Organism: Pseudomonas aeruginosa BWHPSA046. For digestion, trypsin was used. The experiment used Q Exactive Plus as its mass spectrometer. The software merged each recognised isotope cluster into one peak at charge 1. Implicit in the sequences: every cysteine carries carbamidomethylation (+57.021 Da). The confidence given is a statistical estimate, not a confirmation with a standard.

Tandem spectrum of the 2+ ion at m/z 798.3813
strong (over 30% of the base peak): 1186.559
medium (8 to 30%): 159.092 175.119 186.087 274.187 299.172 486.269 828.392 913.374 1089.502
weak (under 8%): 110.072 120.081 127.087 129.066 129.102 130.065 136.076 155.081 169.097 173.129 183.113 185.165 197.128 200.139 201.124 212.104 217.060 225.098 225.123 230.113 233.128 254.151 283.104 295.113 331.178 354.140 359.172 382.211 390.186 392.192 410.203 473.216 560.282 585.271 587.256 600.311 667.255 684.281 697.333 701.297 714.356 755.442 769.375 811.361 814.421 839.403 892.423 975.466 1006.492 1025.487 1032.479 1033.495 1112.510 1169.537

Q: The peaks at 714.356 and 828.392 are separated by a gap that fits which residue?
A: The gap amounts to 114.036; the matching residue is asparagine (N) at residue mass 114.043.

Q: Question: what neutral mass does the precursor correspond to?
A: M = (m/z − 1.00728) × 2 = 1594.748 Da.

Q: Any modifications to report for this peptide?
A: Modified: yes (cyclisation to pyroglutamate on the N-terminus).

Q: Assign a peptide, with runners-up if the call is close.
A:
#1 (-17.03)-QLGQPGGFNNNPDVR [secure, 99%]

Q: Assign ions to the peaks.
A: 120.081 [immonium F] | 127.087 [int PG-CO] | 155.081 [int PG] | 175.119 [y1] | 186.087 [int GQ] | 197.128 [a2] | 212.104 [int NP] | 225.123 [b2] | 254.151 [a3] | 274.187 [y2] | 299.172 [int LGQ] | 359.172 [int PGGF] | 382.211 [a4] | 392.192 [b4-H2O] | 410.203 [b4] | 473.216 [int PGGFN] | 486.269 [y4] | 585.271 [y11-NH3^2] | 587.256 [int PGGFNN] | 600.311 [y5] | 697.333 [y6-NH3] | 714.356 [y6] | 811.361 [y7-NH3] | 828.392 [y7] | 975.466 [y8] | 1032.479 [y9] | 1089.502 [y10] | 1169.537 [y11-NH3] | 1186.559 [y11]

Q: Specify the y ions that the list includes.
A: y1, y2, y4, y5, y6, y7, y8, y9, y10 and y11.

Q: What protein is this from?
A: DUF4197 domain-containing protein (CAZ10_17045, A0A0C7D1Q1), residues 48 to 62; number of other genes with the same peptide: 6.